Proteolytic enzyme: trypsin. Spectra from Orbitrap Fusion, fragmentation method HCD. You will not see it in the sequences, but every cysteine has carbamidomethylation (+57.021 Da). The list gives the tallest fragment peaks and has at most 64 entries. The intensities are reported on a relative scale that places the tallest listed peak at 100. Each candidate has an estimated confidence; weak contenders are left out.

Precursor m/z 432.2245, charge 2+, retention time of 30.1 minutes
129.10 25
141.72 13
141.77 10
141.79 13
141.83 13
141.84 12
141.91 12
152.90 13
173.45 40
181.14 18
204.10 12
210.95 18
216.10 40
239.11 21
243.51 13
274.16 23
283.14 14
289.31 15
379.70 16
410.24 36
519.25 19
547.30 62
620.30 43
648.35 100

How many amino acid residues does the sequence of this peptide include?
Peptide length = 7 residues.

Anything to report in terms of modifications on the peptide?
Yes, the peptide is modified: a heavy SILAC label on R7.

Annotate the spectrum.
y1+ +R[Label:13C(6)] = 181.14 | y3+ +TQ = 410.24 | y4+ +H = 547.30 | y4++ = 274.16 | y5+ +T = 648.35 | b2+ +SQ = 216.10 | internal-TH = 239.11

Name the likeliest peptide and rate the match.
#1 SQTHTQR[Label:13C(6)] - 98%

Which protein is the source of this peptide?
Arginine/serine-rich coiled-coil protein 2 (RSRC2, Q7L4I2), residues 412 to 418.

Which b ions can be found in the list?
b2.

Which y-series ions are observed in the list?
y1, y3, y4 and y5.

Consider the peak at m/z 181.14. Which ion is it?
The peak at m/z 181.14 is assigned to y1+, which represents the last residue (R), charge 1+.